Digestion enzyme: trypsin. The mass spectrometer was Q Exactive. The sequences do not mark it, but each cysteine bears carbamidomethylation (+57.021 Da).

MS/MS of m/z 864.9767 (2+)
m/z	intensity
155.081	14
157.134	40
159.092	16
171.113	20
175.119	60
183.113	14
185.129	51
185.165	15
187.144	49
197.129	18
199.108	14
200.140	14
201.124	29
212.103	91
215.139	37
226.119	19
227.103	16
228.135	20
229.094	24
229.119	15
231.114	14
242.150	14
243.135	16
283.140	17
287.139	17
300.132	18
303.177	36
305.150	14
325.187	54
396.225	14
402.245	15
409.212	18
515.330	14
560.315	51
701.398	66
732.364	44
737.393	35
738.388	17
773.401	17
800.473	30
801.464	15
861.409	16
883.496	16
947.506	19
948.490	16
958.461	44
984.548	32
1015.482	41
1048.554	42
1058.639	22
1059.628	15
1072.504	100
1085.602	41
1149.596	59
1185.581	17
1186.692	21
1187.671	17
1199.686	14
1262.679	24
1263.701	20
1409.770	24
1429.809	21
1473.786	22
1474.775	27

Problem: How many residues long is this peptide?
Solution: It contains 17 residues.

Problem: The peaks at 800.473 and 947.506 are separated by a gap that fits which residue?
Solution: They sit 147.033 apart, and that matches methionine (M) with oxidation (residue mass 147.035).

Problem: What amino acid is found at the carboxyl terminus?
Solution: Arginine [R].

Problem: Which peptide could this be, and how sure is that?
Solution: AIAPNLTTM[Oxidation]VGELVGAR (99%)

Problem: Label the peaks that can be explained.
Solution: 157.134 [a2], 175.119 [y1], 185.129 [b2], 228.135 [int(VGA)], 283.140 [int(APN)], 303.177 [y3], 325.187 [int(PNL)], 396.225 [int(IAPN)], 402.245 [y4], 515.330 [y5], 701.398 [y7], 737.393 [y14++], 800.473 [y8], 883.496 [y9-CH4SO], 947.506 [y9], 984.548 [y10-CH4SO], 1048.554 [y10], 1085.602 [y11-CH4SO], 1149.596 [y11], 1262.679 [y12], 1263.701 [b13-CH4SO], 1409.770 [y14-CH4SO], 1473.786 [y14]

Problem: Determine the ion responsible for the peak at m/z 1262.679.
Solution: m/z 1262.679 is labelled y12, which refers to the last 12 residues (LTTMVGELVGAR), charge 1+.

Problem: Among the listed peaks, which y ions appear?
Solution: y1, y3, y4, y5, y7, y8, y9, y10, y11, y12 and y14.

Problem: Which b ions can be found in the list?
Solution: b2.

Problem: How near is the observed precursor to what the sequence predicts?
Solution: Computed m/z 864.9693, giving +8.6 ppm error.